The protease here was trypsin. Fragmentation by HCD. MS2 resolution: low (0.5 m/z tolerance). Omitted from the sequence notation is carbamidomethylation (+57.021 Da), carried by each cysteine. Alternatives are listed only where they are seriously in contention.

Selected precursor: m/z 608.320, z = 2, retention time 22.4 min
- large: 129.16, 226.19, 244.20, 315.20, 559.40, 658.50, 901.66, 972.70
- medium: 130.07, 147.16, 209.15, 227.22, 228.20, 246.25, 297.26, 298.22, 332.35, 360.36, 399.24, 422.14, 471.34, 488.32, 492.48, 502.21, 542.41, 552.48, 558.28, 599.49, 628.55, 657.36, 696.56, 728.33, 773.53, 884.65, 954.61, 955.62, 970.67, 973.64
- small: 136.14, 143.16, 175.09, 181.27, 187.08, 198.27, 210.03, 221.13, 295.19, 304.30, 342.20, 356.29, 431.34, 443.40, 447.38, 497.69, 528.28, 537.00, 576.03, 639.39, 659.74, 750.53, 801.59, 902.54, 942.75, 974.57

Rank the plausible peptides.
DKAQDVAQNVK
Chance of being right: 99%

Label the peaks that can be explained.
* 129.16 = y1-H2O
* 147.16 = y1
* 226.19 = b2-H2O
* 244.20 = b2
* 246.25 = y2
* 297.26 = b3-H2O
* 315.20 = b3
* 342.20 = y3-H2O
* 360.36 = y3
* 443.40 = b4
* 471.34 = y4-NH3
* 488.32 = y4
* 558.28 = b5
* 559.40 = y5
* 599.49 = precursor-H2O(2+)
* 639.39 = b6-H2O
* 657.36 = b6
* 658.50 = y6
* 773.53 = y7
* 901.66 = y8
* 902.54 = y8 isotope
* 954.61 = y9-H2O
* 955.62 = y9-NH3
* 970.67 = b9
* 972.70 = y9
* 973.64 = y9 isotope